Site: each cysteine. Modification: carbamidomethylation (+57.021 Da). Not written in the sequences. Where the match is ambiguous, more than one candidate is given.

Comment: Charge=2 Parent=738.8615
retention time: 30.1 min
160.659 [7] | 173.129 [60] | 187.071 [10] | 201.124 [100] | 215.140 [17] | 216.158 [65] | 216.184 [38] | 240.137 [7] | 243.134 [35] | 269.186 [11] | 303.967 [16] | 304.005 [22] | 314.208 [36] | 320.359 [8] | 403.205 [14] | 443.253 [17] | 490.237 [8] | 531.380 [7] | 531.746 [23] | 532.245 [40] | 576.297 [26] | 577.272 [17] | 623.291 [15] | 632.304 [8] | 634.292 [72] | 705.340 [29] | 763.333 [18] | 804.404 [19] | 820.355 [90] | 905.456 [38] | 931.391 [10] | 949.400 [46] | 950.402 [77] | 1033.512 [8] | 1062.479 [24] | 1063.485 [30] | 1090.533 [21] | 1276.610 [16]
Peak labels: 201.124 is b2 | 173.129 is a2 | 905.456 is y9 | 705.340 is y7 | 576.297 is y6 | 1090.533 is y11 | 804.404 is y8 | 1033.512 is y10 | 240.137 is b3-H2O
Ranking:
1. LSGEGQTVEGGDLSK: almost certain, 99%
Formula: C60H101N17O26; Error: -1.3 ppm; Intensity explained: 28%; Protein match: WD repeat-containing protein 37 (wdr37, A0A8M3AVV6); Protein positions: 90-104; Precursor neutral mass: 1475.708 Da; Order taken from the database: L1-S2, G3-E4, G10-K15

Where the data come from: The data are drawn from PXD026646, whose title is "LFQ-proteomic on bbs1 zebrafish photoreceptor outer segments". Source species: Danio rerio. Study of the role of Bbs1/BBSome in zebrafish photoreceptor outer segment protein composition. Outer segments were mechanically isolated and sucrose-gradient enriched from adult (5 month) zygotic bbs1 mutants and wild-type sibling controls (4 pooled samples each) and analysed by label-free quantitative proteomics. Sample details: material: photoreceptor outer segments (retina); genotype: bbs1 knockout; time: adult, 5 months; extract: sucrose gradient enriched outer segments. Digested with trypsin. Acquired on Q Exactive HF with HCD.